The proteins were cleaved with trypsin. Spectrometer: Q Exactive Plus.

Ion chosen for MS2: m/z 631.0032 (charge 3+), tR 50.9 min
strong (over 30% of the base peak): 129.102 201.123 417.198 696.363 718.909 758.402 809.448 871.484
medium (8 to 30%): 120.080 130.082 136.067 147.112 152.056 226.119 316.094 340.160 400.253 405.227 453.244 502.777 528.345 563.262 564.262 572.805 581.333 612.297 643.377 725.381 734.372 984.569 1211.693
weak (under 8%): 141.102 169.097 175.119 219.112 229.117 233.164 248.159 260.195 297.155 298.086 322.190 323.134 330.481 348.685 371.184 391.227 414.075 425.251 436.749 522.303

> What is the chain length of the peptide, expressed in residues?
16 residues in total.

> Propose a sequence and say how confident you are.
DLKPQNLLIDDKGT[+79.9663]IK [very high]

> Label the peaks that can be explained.
129.10 (y1-H2O), 696.36 (b6), 871.48 (y8-H3PO4), 758.40 (y7-H3PO4), 718.91 (y13-H3PO4²⁺), 809.45 (b7), 201.12 (a2), 643.38 (y6-H3PO4), 453.24 (internal-PQNL), 226.12 (internal-PQ), 400.25 (y4-H3PO4), 340.16 (internal-PQN), 984.57 (y9-H3PO4), 147.11 (y1), 528.35 (y5-H3PO4), 405.23 (b7²⁺), 1211.69 (y11-H3PO4), 322.19 (y6-H3PO4²⁺), 229.12 (b2), 260.20 (y2), 348.69 (b6²⁺)

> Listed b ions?
b2, b6 and b7.

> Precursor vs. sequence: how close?
Theoretical m/z = 631.0027, thus error = +0.8 ppm.